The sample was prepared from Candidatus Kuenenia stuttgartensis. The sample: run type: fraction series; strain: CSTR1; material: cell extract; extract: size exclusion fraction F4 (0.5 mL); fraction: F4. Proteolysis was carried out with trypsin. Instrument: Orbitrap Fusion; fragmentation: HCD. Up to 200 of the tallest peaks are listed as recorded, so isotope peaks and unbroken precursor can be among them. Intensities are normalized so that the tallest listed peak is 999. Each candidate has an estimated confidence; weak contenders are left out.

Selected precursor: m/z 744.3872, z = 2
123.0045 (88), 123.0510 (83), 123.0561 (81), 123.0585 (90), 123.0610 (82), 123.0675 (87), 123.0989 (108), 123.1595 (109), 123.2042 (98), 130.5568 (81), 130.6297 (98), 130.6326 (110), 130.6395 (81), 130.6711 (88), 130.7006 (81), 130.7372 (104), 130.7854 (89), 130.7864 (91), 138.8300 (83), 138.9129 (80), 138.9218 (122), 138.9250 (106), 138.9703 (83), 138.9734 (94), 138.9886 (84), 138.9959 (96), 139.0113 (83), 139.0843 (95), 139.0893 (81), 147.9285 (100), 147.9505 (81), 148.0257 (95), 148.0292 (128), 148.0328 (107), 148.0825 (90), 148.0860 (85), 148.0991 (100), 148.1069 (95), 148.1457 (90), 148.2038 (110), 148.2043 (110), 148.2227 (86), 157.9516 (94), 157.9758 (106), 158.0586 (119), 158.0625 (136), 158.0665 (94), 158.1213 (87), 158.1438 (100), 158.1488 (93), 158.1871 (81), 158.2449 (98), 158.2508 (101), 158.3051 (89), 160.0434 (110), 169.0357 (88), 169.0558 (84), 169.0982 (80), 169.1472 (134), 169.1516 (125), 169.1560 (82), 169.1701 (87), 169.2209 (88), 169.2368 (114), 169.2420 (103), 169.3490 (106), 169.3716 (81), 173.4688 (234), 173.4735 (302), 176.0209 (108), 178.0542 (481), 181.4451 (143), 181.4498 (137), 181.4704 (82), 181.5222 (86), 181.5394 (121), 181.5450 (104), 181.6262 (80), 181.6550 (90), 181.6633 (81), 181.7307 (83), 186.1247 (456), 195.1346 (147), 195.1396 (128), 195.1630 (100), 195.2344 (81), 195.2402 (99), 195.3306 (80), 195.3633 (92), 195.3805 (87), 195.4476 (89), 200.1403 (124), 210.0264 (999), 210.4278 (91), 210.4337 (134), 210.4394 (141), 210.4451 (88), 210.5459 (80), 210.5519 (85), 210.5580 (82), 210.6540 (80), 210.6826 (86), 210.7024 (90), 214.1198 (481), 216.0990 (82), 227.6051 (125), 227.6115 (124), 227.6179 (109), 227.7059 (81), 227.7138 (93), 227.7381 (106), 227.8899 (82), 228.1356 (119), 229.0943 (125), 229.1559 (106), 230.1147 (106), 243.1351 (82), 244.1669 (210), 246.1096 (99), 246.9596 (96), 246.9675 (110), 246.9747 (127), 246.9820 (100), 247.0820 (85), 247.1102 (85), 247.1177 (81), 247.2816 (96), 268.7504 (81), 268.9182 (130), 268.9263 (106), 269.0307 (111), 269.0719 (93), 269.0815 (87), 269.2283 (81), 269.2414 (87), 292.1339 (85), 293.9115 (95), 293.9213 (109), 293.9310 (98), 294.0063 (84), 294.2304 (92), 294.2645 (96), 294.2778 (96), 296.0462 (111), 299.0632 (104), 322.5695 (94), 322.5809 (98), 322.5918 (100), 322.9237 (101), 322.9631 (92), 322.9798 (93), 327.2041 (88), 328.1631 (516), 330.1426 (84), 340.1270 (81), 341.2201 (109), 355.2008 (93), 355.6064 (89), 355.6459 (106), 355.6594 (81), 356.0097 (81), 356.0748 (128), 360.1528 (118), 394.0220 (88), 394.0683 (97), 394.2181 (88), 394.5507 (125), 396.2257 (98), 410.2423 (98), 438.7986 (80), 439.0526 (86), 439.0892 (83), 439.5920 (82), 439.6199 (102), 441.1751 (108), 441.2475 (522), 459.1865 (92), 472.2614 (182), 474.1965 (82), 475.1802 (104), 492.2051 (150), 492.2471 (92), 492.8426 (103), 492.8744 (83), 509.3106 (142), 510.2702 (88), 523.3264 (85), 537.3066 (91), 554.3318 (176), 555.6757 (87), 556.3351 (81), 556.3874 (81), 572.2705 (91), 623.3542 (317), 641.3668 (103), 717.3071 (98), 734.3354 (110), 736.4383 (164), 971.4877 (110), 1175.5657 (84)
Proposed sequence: NVNLLSIIENNTGS [very strong]
Modified residues: none | Formula: C62H106N18O24 | Error: -1.9 ppm | Intensity explained: 17% | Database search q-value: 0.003 | Protein match: Amidohydrolase (KsCSTR_08220, Q1PZA6) | Order not fixed by the main ion series: N1-V2, I8-E9, N10-S14
Ion assignments:
m/z 186.12: a2
m/z 214.12: b2
m/z 246.11: y3-H2O
m/z 327.20: VNL internal
m/z 328.16: b3
m/z 330.14: NNT internal
m/z 341.22: NLL internal
m/z 360.15: y4-H2O
m/z 441.25: b4
m/z 459.19: ENNT internal
m/z 474.20: y5-H2O
m/z 475.18: y5-NH3
m/z 492.21: y5
m/z 537.31: b5-NH3
m/z 554.33: b5
m/z 623.35: b6-H2O
m/z 641.37: b6
m/z 717.31: y7-NH3
m/z 734.34: y7
m/z 736.44: b7-H2O